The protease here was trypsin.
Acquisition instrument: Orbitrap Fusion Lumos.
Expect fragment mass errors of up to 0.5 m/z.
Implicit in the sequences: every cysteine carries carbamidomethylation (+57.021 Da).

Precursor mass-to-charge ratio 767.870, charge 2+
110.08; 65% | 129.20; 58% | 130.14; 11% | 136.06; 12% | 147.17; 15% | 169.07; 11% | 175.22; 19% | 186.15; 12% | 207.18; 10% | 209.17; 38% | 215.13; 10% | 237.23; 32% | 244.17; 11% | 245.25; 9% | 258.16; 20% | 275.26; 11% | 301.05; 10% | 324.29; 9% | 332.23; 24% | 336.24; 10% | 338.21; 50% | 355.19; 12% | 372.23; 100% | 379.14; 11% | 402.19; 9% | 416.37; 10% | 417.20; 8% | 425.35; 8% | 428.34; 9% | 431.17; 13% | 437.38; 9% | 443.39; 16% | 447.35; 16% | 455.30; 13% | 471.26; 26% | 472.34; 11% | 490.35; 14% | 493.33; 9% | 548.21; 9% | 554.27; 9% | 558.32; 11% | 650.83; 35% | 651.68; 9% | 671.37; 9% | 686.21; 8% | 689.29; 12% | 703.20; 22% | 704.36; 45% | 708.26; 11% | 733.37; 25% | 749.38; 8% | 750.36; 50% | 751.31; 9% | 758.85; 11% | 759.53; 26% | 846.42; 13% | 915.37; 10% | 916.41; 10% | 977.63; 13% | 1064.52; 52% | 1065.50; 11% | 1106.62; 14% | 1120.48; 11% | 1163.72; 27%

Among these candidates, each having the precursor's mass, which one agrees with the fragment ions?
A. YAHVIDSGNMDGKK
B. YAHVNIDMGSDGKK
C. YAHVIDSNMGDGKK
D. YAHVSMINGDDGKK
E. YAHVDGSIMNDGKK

D. b and y ions matched: 11 for A, 11 for B, 11 for C, 17 for D and 10 for E.

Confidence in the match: almost certain, 99%
Fragment annotation:
110.08 imm H
129.20 y1-H2O+
147.17 y1+
207.18 a2+
258.16 y2-NH3+
275.26 y2+
332.23 y3+
372.23 b3+
447.35 y4+
471.26 b4+
472.34 b4+ 13C
558.32 b5+
650.83 y12++
671.37 b6-H2O+
689.29 b6+
733.37 y7+
758.85 precursor-H2O++
846.42 y8+
977.63 y9+
1064.52 y10+
1065.50 y10+ 13C
1163.72 y11+